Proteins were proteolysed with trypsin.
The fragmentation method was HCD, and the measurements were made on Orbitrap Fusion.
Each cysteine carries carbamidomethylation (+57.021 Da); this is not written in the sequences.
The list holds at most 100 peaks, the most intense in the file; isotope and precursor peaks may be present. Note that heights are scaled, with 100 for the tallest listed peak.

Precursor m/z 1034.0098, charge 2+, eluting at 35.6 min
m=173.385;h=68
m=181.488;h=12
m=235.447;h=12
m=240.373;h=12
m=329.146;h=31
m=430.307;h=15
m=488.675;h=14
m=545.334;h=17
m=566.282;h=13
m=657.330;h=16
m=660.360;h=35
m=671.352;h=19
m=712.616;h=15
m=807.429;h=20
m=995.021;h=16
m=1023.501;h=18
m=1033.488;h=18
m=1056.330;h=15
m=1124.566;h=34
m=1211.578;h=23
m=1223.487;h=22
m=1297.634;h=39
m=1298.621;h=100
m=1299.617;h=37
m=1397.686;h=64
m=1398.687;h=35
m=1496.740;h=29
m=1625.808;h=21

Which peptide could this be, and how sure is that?
AEQIEVVSSTSQ[Deamidated]FN[Deamidated]DIGIK
Est. probability: 0.95

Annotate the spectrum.
y12 = 1298.621, y13 = 1397.686, y12 M+1 = 1299.617, y13 M+1 = 1398.687, y6 = 660.360, y10 = 1124.566, b3 = 329.146, y14 = 1496.740, y11 = 1211.578, y15 = 1625.808, y7 = 807.429, y9 = 1023.501, y5 = 545.334, y4 = 430.307

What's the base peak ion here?
The ion y12 gives the peak at m/z 1298.621; it corresponds to the last 12 residues (SSTSQFNDIGIK), charge 1+.

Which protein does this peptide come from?
Membrane transport protein mmpL8 (mmpL8, A0A0D8FY34), residues 119 to 137.

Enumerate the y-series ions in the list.
y4, y5, y6, y7, y9, y10, y11, y12, y13, y14 and y15.